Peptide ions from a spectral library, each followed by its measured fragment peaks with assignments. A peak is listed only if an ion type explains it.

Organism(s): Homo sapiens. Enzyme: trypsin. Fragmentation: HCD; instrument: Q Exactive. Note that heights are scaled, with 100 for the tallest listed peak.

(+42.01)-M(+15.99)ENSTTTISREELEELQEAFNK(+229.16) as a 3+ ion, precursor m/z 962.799
[120.081,12%] = immonium F
[162.058,7%] = a1
[190.053,78%] = b1
[197.129,6%] = TI-H2O internal
[215.139,9%] = TI internal
[216.098,7%] = EN-CO internal
[225.123,10%] = EL-H2O internal
[226.082,11%] = EN-H2O internal
[230.170,85%] = intact tag
[241.082,17%] = EE-H2O internal
[242.150,13%] = LQ internal
[243.134,15%] = EL internal
[244.093,11%] = EN internal
[255.097,9%] = b2-CH4SO
[258.108,16%] = QE internal
[259.092,15%] = EE internal
[313.114,9%] = ENS-H2O internal
[319.096,9%] = b2
[329.146,7%] = QEA internal
[331.125,6%] = ENS internal
[353.181,6%] = ELQ-H2O internal
[354.165,8%] = EEL-H2O internal
[369.140,9%] = b3-CH4SO
[371.192,9%] = ELQ internal
[372.176,10%] = EEL internal
[376.276,64%] = y1
[433.139,16%] = b3
[473.292,13%] = y2-NH3
[474.261,8%] = y6-H2O^2
[490.319,89%] = y2
[502.162,6%] = b4-H2O
[502.225,8%] = SREE internal
[520.171,19%] = b4
[603.208,11%] = b5-H2O
[637.387,100%] = y3
[704.254,6%] = b6-H2O
[708.424,78%] = y4
[805.304,6%] = b7-H2O
[819.456,11%] = y5-H2O
[837.467,50%] = y5
[948.500,15%] = y6-NH3
[965.525,28%] = y6
[1078.612,8%] = y7
[1115.537,6%] = b10-CH4SO
[1373.616,12%] = b12-CH4SO
[1437.615,20%] = b12
[1550.699,6%] = b13
[1615.747,9%] = b14-CH4SO
[1744.783,13%] = b15-CH4SO
[1808.782,10%] = b15
Assignment confidence: 99%

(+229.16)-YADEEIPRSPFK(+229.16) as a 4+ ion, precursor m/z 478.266
[120.081,5%] = immonium F
[136.076,4%] = immonium Y
[230.170,28%] = intact tag
[254.161,11%] = PR internal
[341.194,5%] = PRS internal
[365.239,7%] = a1
[376.276,26%] = y1
[393.233,16%] = b1
[436.275,3%] = a2
[464.271,14%] = b2
[471.790,3%] = y6-H2O^2
[472.285,4%] = y6-NH3^2
[480.795,100%] = y6^2
[523.344,8%] = y2
[537.337,10%] = y7^2
[579.298,51%] = b3
[585.315,2%] = PRSPF internal
[601.858,9%] = y8^2
[620.398,13%] = y3
[680.346,8%] = a4
[707.428,10%] = y4
[708.340,32%] = b4
[809.387,14%] = a5
[819.370,3%] = b5-H2O
[837.383,34%] = b5
[846.505,2%] = y5-NH3
Assignment confidence: 99%